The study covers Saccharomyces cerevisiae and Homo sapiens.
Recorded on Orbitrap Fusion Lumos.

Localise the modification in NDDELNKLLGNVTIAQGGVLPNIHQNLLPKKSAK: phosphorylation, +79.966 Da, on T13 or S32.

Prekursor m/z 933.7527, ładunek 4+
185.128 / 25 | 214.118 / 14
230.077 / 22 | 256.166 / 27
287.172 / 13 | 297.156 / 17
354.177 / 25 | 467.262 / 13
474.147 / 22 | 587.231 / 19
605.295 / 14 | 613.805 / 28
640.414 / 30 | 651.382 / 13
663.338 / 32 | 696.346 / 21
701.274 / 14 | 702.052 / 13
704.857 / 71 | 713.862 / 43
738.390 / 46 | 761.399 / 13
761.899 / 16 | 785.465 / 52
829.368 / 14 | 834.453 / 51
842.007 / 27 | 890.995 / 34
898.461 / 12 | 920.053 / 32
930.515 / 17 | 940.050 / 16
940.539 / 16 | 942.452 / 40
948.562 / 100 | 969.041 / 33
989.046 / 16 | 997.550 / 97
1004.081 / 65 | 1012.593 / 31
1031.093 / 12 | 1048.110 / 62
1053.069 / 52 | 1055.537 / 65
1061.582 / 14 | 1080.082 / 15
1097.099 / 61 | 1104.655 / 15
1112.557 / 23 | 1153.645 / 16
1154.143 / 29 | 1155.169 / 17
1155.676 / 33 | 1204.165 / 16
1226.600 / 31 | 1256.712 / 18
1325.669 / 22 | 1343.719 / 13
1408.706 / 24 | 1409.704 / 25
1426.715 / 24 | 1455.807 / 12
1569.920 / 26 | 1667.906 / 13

ion(s): y14++ at 834.453, y18++ at 997.550 and y20++ at 1097.099 | fits: S32 | does not fit: T13. Localized to S32: NDDELNKLLGNVTIAQGGVLPNIHQNLLPKKS[Phospho]AK.

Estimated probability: 99%
Assigned peaks: 948.56: y18-H3PO4++, 997.55: y18++, 704.86: b13-H2O++, 1055.54: b9, 1048.11: y20-H3PO4++, 1097.10: y20++, 785.47: y14-H3PO4++, 1053.07: y19-NH3++, 834.45: y14++, 738.39: y6, 713.86: b13++, 942.45: b8, 891.00: y15++, 969.04: y17++, 1155.68: y22-H3PO4++ iso1, 663.34: b12++, 920.05: y17-H3PO4++, 1012.59: y19-H3PO4++, 1226.60: b11, 640.41: y6-H3PO4, 1154.14: y21++ iso1, 613.81: b11++, 842.01: y15-H3PO4++, 1569.92: y14-H3PO4, 1409.70: b13-H2O iso1, 185.13: internal-IA, 1426.72: b13, 1408.71: b13-H2O, 1112.56: b10, 230.08: b2, 1325.67: b12, 474.15: b4, 587.23: b5, 1155.17: y22-H3PO4++, 1204.17: y22++, 1153.65: y21++, 761.90: b14-H2O++ iso1, 989.05: y18-NH3++, 1104.66: y21-H3PO4++, 829.37: b7, 701.27: b6, 605.30: b11-NH3++, 214.12: internal-NV, 1061.58: y19++, 1343.72: y11, 287.17: y3-H3PO4, 1667.91: y14, 761.40: b14-H2O++, 898.46: b17++